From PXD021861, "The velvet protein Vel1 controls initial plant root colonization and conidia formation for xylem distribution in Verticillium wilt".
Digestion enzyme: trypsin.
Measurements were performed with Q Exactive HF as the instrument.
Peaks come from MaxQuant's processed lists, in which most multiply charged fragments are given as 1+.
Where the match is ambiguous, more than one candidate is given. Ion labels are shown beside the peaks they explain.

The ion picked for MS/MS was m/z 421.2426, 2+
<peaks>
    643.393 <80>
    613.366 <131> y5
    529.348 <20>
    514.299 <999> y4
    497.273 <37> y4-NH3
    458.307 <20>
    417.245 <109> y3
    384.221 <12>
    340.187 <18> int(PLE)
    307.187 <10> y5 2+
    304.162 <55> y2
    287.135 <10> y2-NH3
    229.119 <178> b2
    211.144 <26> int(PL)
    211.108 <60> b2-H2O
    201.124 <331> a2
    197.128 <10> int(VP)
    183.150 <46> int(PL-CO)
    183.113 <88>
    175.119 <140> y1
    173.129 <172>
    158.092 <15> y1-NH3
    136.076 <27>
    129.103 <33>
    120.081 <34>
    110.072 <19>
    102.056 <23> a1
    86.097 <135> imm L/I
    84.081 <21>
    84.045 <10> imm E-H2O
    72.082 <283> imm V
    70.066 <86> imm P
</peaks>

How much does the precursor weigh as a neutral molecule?
Computed: 840.471 Da. Method: (m/z − 1.00728) × 2.

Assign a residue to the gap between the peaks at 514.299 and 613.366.
Delta = 99.067; match: valine (V) (residue mass 99.068).

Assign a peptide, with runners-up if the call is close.
EVVPLER
Assignment confidence: 99%